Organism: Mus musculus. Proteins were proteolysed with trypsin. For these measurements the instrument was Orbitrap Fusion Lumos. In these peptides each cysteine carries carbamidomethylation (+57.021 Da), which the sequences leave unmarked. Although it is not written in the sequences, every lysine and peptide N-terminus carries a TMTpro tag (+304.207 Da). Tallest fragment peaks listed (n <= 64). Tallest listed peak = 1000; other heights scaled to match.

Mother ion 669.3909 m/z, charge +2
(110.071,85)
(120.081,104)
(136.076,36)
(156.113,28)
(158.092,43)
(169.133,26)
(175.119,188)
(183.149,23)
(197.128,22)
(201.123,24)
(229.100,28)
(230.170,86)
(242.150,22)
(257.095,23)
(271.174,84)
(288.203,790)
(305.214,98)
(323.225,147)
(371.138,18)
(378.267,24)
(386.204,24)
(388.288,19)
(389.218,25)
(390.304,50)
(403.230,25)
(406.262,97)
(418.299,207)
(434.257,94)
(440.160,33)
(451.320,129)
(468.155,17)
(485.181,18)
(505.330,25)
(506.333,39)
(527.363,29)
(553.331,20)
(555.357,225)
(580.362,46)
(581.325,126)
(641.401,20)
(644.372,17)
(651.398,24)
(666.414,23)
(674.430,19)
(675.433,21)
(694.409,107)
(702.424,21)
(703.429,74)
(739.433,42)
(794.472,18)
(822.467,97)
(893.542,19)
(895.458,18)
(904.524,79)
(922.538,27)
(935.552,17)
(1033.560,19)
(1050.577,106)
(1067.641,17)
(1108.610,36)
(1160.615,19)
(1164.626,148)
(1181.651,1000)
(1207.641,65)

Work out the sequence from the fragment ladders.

The precursor ion (m/z 669.3909, charge 2+) has a neutral mass of 1336.767 Da.

Beginning at water plus a proton (19.018), read the y ions from the C-terminus:
y1 175.119: +156.101 = R
y2 288.203: +113.084 = L/I
y3 403.230: +115.027 = D
y5 644.372: +241.142 = a gap that fits L/I + Q (order open)
y7 904.524: +260.152 = a gap that fits F + L/I (order open)
MH+ - last y ion: 433.25 = E with the terminal +304.21

From the N-terminus, the b series, with one proton (1.007) as its origin:
b1 434.257: +433.250 = E with the terminal +304.21
b2 581.325: +147.068 = F
b3 694.409: +113.084 = L/I
b4 822.467: +128.058 = Q
b5 935.552: +113.085 = L/I
b6 1050.577: +115.025 = D
Gap from the last b ion to MH+ - H2O: 269.19 = a gap that fits L/I + R (order open)

EFLQIDLR matches; calculated mass 1336.768 Da. The mass differences alone cannot distinguish L from I.

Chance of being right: 0.99
Peak assignments:
Imm-F 120.081
y1-17 158.092
y1 175.119
internal LQ 242.150
y2-17 271.174
y2 288.203
cleaved tag 305.214
y3-17 386.204
internal FLQ 389.218
y3 403.230
a1 406.262
b1 434.257
a2 553.331
b2 581.325
y5 644.372
a3 666.414
b3 694.409
a4 794.472
b4 822.467
y7 904.524
b5 935.552
b6-17 1033.560
b6 1050.577